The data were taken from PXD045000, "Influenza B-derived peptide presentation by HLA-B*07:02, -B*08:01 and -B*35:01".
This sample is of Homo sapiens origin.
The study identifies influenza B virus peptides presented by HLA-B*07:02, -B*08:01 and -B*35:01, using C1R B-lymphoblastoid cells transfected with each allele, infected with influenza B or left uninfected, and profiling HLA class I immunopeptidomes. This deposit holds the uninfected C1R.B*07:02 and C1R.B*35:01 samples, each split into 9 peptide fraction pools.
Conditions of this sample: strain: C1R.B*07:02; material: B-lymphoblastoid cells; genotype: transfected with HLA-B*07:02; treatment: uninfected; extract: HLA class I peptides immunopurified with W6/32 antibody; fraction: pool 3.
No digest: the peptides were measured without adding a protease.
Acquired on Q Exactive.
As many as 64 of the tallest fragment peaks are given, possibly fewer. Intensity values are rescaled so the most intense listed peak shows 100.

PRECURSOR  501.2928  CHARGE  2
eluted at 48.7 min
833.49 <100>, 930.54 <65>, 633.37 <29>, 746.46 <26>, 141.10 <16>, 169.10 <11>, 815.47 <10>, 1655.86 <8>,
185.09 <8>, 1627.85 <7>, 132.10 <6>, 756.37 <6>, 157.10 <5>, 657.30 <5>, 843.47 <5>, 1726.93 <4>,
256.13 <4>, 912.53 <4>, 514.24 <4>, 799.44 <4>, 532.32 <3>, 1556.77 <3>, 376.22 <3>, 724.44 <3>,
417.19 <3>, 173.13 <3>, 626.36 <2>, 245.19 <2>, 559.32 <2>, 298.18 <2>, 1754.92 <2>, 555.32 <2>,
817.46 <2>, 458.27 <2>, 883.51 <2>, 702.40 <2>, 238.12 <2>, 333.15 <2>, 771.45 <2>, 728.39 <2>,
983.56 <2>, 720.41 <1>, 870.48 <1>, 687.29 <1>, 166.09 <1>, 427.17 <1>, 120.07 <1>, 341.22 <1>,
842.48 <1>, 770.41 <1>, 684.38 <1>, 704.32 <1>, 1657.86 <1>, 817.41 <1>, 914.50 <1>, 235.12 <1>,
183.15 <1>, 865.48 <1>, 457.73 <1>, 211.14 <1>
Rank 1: APSLTRPFL, 0.99
Chemical formula: C47H76N12O12
Theoretical neutral mass: 1000.5706 Da
Precursor mass error: +0.5 ppm
Matched intensity: 74%
Protein match: Protein SFI1 homolog (SFI1, A8K8P3)
Precursor neutral mass: 1000.571 Da
Marked peaks: y7 833.49; y8 930.54; y5 633.37; y6 746.46; a2 141.10; b2 169.10; internal-PS 185.09; y1 132.10; internal-PS-28 157.10; b3 256.13; y8-18 912.53; y4 532.32; y3 376.22; b6 626.36; internal-PSL 298.18; internal-PSLTR 555.32; internal-SLTR 458.27; b3-18 238.12; b8 870.48